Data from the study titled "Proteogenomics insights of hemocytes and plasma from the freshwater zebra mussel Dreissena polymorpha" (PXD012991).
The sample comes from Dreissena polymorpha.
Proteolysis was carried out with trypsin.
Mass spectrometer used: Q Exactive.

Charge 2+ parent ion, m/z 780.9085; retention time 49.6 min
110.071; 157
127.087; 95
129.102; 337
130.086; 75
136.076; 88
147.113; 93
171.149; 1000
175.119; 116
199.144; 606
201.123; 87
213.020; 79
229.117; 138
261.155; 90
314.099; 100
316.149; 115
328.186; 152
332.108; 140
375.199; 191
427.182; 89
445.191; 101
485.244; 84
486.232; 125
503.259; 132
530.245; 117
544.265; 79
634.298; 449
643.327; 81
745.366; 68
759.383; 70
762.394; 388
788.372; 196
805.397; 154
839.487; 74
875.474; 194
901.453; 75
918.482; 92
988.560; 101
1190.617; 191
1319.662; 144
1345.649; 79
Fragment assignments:
147.113,y1 +K
261.155,y2 +N
375.199,y3 +N
503.259,y4 +Q
634.298,y5 +M
805.397,y6 +K(carb)
918.482,y7 +I
199.144,b2 +VV
328.186,b3 +E
530.245,b5 +SD
643.327,b6 +L
129.102,y1-H2O
130.086,y1-NH3
485.244,y4-H2O
486.232,y4-NH3
788.372,y6-NH3
901.453,y7-NH3
1345.649,y11-NH3
171.149,a2
201.123,internal VE-CO
229.117,internal VE
314.099,internal ESD-H2O
316.149,internal VES
332.108,internal ESD
445.191,internal ESDL
What it could be:
  VVESDLIK(carb)MQNNK - 90%
Intensity explained: 71%
Bonds covered: 10 of 12
Organism: Dreissena polymorpha